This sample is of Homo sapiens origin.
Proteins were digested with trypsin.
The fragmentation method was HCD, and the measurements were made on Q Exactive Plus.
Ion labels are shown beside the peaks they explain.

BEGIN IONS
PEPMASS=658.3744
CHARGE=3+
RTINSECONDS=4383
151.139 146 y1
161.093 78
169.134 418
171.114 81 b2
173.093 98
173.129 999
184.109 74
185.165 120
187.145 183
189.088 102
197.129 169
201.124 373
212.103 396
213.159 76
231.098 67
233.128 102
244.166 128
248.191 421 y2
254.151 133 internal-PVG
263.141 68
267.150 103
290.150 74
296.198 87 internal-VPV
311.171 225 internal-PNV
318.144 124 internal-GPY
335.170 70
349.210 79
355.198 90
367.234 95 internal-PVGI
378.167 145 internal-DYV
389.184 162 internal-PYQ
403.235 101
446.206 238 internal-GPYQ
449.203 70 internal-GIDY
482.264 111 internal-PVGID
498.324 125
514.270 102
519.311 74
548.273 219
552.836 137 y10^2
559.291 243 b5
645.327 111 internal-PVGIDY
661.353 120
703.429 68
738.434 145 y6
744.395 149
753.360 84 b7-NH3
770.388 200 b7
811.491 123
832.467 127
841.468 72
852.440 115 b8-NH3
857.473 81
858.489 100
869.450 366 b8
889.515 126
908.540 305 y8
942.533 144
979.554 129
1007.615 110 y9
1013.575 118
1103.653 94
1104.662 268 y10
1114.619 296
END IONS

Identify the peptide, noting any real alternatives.
IGPYQPNVPVGIDYVIPK(+4) [near certain, 99%]

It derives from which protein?
Matrin-3 (MATR3, P43243), residues 781 to 798.